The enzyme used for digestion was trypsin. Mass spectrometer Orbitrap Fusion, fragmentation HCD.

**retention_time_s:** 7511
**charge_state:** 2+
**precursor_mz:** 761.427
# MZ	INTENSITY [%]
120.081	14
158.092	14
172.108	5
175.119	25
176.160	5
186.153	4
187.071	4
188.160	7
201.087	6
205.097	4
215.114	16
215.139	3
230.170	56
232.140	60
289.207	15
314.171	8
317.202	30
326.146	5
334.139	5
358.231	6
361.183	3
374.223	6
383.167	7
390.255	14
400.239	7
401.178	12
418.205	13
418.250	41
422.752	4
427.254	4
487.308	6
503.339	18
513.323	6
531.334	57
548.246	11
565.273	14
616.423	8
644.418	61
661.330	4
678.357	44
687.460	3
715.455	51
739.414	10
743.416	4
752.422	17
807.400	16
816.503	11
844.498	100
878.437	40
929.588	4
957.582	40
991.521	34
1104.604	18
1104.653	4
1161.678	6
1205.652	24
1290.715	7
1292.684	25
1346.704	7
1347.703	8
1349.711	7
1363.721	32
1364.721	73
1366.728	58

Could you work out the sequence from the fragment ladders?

The precursor m/z of 761.427 at charge 2+ translates to a neutral mass of 1520.839 Da.

y ladder from the C-terminus, baseline water + proton = 19.018:
y1 175.119: +156.101 = R
y2 232.140: +57.021 = G
y3 361.183: +129.043 = E
y4 418.205: +57.022 = G
y5 565.273: +147.068 = F
y6 678.357: +113.084 = L/I
y7 807.400: +129.043 = E
y8 878.437: +71.037 = A
y9 991.521: +113.084 = L/I
y10 1104.604: +113.083 = L/I
y11 1205.652: +101.048 = T
Mass difference, last y ion to MH+: 316.19 = S with the terminal +229.16

Here is the b series, read from the N-terminus and starting from a proton (1.007):
b1 317.202: +316.195 = S with the terminal +229.16
b2 418.250: +101.048 = T
b3 531.334: +113.084 = L/I
b4 644.418: +113.084 = L/I
b5 715.455: +71.037 = A
b6 844.498: +129.043 = E
b7 957.582: +113.084 = L/I
b8 1104.653: +147.071 = F
b9 1161.678: +57.025 = G
b10 1290.715: +129.037 = E
Last b -> MH+ - H2O (whole peptide): 213.12 = a gap that fits G + R, or N + V (order open)

Sequence matched: [TMT6plex]-STLLAELFGEGR (theoretical mass 1520.840 Da). The steps do not tell L from I, so the letters chosen there are not shown by the ladders.

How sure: near certain
Marked peaks: 120.081 imm(F), 158.092 y1-NH3, 175.119 y1, 187.071 int. GE, 201.087 int. AE, 205.097 int. FG, 215.114 y2-NH3, 215.139 int. TL, 230.170 intact tag, 232.140 y2, 289.207 a1, 314.171 int. LAE, 317.202 b1, 334.139 int. FGE, 361.183 y3, 390.255 a2, 400.239 b2-H2O, 401.178 y4-NH3, 418.205 y4, 418.250 b2, 427.254 int. LLAE, 503.339 a3, 513.323 b3-H2O, 531.334 b3, 548.246 y5-NH3, 565.273 y5, 616.423 a4, 644.418 b4, 661.330 y6-NH3, 678.357 y6, 687.460 a5, 715.455 b5, 752.422 prec-H2O^2, 807.400 y7, 816.503 a6, 844.498 b6, 878.437 y8, 929.588 a7, 957.582 b7, 991.521 y9, 1104.604 y10, 1104.653 b8, 1161.678 b9, 1205.652 y11, 1290.715 b10